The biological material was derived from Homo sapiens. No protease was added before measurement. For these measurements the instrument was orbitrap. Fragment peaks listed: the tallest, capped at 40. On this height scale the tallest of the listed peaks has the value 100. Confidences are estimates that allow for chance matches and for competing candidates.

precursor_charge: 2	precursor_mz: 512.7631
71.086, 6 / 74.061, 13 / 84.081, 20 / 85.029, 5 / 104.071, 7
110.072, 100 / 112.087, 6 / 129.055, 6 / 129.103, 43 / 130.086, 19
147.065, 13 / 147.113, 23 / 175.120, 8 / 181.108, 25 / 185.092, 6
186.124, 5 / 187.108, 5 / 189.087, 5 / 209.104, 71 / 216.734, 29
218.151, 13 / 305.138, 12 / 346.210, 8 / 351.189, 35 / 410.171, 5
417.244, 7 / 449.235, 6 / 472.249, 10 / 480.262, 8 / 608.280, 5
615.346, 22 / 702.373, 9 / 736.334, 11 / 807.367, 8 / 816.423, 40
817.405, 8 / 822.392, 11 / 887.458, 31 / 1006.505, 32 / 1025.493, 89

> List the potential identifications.
HANSPTAGAAK (prob. 99%)

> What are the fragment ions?
147.113: y(1)
218.151: y(2)
346.210: y(4)
417.244: y(5)
615.346: y(7)
702.373: y(8)
816.423: y(9)
887.458: y(10)
209.104: b(2)
410.171: b(4)
608.280: b(6)
736.334: b(8)
807.367: b(9)
129.103: y(1)-H2O
130.086: y(1)-NH3
305.138: b(3)-H2O
181.108: a(2)
185.092: int(SP)
74.061: T immonium
84.081: K-NH3 immonium
110.072: H immonium

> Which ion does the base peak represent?
Identity of m/z 110.072: H immonium - the immonium ion of histidine.

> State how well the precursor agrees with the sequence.
m/z calculated: 512.7622. Resulting error: +1.8 ppm.

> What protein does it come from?
Microtubule-associated protein RP/EB family member 2 (MAPRE2, Q15555), residues 197 to 207.

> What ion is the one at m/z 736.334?
m/z 736.334 is due to b(8), that is, the first 8 residues (HANSPTAG), charge 1+.